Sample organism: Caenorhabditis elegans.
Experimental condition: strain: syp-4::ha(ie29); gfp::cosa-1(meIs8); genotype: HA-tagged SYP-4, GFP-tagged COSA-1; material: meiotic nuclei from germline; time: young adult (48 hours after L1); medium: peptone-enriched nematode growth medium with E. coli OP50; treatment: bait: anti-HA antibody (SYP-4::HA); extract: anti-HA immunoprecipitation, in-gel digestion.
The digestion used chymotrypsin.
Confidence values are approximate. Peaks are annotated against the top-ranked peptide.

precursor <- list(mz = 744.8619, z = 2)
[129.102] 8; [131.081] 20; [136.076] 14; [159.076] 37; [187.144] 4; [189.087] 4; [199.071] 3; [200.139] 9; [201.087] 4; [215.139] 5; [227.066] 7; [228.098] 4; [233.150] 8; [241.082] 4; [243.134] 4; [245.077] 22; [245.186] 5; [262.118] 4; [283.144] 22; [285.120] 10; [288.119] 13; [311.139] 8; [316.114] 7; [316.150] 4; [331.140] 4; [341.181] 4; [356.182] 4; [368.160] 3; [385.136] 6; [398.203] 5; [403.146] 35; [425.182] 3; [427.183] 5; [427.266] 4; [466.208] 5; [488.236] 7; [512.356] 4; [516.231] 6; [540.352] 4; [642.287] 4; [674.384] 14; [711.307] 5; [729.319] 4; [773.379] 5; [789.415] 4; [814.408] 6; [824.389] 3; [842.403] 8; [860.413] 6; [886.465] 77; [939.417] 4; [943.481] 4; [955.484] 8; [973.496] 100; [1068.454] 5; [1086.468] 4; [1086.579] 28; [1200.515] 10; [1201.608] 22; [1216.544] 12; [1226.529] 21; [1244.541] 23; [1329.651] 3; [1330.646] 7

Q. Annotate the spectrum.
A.
- 245.19: y2 +IL
- 674.38: y6
- 789.42: y7 +D
- 886.47: y8 +P
- 973.50: y9 +S
- 1086.58: y10 +I
- 1201.61: y11 +D
- 1330.65: y12 +E
- 159.08: b2 +SA
- 288.12: b3 +E
- 403.15: b4 +D
- 516.23: b5 +I
- 1086.47: b10
- 1244.54: b12 +GT
- 955.48: y9-H2O
- 385.14: b4-H2O
- 1068.45: b10-H2O
- 1226.53: b12-H2O
- 131.08: a2
- 488.24: a5
- 1216.54: a12
- 187.14: internal-TI-CO
- 201.09: internal-AE
- 215.14: internal-TI
- 227.07: internal-ED-H2O
- 245.08: internal-ED
- 316.11: internal-AED
- 316.15: internal-DIS
- 642.29: internal-PDRDGT

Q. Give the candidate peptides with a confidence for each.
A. SAEDISPDRDGTIL
Chance of being right: 99%

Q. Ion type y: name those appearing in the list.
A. y2, y6, y7, y8, y9, y10, y11 and y12.